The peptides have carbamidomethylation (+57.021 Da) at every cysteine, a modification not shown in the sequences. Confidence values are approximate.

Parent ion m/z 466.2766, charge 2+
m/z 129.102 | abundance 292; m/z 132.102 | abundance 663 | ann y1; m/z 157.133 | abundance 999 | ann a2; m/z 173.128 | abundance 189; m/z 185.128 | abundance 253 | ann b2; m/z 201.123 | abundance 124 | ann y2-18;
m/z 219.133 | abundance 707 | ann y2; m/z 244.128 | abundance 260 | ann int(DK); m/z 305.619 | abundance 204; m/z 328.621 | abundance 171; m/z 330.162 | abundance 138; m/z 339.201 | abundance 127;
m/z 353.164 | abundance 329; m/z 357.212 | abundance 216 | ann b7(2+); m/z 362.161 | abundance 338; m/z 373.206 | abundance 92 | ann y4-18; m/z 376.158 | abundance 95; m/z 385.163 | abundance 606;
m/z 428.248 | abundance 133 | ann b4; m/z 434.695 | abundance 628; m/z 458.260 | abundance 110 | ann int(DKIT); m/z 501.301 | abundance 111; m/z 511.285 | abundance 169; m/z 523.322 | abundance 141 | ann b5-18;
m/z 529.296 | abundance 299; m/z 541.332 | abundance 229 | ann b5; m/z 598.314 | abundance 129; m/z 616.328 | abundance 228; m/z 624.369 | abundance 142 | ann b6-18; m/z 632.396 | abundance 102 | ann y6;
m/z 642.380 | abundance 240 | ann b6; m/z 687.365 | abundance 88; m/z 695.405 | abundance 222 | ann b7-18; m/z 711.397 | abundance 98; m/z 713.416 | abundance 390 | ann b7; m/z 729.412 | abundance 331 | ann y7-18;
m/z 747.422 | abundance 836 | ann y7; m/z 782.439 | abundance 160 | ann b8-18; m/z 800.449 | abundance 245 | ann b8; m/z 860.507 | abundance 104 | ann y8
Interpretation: ALDKITASL (0.99)
Mods: none; Formula: C41H74N10O14; Calculated monoisotopic mass: 930.5386 Da; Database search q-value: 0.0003; Protein: Hydroxymethylglutaryl-CoA synthase, cytoplasmic (HMGCS1, Q01581)

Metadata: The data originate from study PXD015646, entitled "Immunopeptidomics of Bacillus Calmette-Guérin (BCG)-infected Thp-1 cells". No enzymatic digestion preceded the measurement of these peptides. What were the spectra measured on? Orbitrap Fusion Lumos.